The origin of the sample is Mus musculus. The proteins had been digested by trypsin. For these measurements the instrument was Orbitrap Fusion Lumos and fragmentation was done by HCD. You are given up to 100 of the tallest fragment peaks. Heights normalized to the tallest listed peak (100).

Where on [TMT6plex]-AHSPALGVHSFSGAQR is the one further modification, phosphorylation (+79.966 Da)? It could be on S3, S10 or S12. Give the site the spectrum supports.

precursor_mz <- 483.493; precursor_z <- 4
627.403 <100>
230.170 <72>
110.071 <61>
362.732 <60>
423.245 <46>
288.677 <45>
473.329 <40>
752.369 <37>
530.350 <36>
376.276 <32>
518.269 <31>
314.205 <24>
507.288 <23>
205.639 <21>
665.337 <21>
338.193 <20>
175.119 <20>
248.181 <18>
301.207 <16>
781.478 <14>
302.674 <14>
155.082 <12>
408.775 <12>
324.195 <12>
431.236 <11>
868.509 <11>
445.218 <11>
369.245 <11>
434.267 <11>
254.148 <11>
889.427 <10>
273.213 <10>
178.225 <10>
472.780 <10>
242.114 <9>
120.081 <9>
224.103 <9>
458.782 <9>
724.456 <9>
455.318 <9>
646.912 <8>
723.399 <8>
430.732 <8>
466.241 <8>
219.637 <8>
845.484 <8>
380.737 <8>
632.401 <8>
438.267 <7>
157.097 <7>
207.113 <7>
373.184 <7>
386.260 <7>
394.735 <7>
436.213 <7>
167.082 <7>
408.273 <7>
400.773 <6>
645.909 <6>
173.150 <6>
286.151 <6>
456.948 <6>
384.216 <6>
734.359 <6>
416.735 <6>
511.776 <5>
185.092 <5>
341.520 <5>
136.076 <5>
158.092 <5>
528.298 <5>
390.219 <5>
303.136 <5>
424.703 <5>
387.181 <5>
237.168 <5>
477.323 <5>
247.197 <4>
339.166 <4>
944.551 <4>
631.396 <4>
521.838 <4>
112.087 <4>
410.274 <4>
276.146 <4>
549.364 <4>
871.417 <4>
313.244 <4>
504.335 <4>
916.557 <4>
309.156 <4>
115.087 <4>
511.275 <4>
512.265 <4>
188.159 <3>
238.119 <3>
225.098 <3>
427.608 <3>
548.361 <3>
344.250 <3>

The location is S3: [TMT6plex]-AHS[Phospho]PALGVHSFSGAQR. When tested against y8^2+ at 445.218, y7 at 752.369 and y8 at 889.427, the placement at S3 holds and the placement at S10 does not. S3, not S12, is consistent with y5 at 518.269, y6 at 665.337 and y7 at 752.369.

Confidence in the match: near certain, 99%
Annotation: 230.170 is whole tag, 110.071 is immonium H, 423.245 is b7-H3PO4^2+, 752.369 is y7, 518.269 is y5, 507.288 is b3-H3PO4, 665.337 is y6, 338.193 is b5-H3PO4^2+, 175.119 is y1, 301.207 is b1, 302.674 is b4-H3PO4^2+, 431.236 is y4, 445.218 is y8^2+, 254.148 is b3-H3PO4^2+, 889.427 is y8, 273.213 is a1, 472.780 is b8-H3PO4^2+, 120.081 is immonium F, 219.637 is b2^2+, 845.484 is b7-H3PO4, 438.267 is b2, 394.735 is b6-H3PO4^2+, 436.213 is y8-H2O^2+, 286.151 is y2-NH3, 734.359 is y7-H2O, 158.092 is y1-NH3, 303.136 is b3^2+, 387.181 is b5^2+, 944.551 is b8-H3PO4, 112.087 is immonium R-NH3, 410.274 is a2, 871.417 is y8-H2O